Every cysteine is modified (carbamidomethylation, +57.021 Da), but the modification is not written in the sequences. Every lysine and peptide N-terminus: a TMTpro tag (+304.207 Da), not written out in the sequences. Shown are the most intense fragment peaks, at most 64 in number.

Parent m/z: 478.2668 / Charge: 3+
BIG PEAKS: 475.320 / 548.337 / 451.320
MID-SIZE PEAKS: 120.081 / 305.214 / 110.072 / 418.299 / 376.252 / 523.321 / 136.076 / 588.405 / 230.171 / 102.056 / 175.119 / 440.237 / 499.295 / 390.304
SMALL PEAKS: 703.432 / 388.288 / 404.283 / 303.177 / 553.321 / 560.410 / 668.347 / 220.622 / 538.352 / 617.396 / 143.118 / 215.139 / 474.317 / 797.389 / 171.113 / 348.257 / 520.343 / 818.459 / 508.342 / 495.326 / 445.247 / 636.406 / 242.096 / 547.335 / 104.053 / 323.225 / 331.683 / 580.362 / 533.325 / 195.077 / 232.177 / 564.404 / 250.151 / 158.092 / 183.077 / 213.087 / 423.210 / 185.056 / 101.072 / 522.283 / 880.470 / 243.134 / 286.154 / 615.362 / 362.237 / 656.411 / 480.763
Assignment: AFLEDIHQR
Posterior probability: 0.99
Elemental formula: C58[13C]7H102N16[15N]2O18 | Matched intensity: 36% | Bonds covered: 8 of 8 | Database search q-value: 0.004 | From protein: Vesicle-associated membrane protein 711 (VAMP711, O49377) | Taxon: Arabidopsis thaliana | Neutral mass: 1431.779 Da | Termini: one end was not made by the enzyme | Stretches of unproven order: none
Fragment ions: 101.07 imm. Q, 102.06 imm. E, 110.07 imm. H, 120.08 imm. F, 158.09 y1-NH3+, 175.12 y1+, 220.62 y3++, 286.15 y2-NH3+, 303.18 y2+, 305.21 whole tag, 348.26 a1+, 376.25 b1+, 423.21 y3-NH3+, 440.24 y3+, 495.33 a2+, 523.32 b2+, 553.32 y4+, 636.41 b3+, 668.35 y5+, 797.39 y6+, 880.47 b5+

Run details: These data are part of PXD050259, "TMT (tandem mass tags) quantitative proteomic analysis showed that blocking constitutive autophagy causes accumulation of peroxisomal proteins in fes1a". The sample under study is from Arabidopsis thaliana. Recorded for this sample: material: seedlings; medium: MS solid medium. The protein sample was treated with trypsin for digestion. The peptide ions were fragmented by HCD; the mass spectrometer was Q Exactive HF.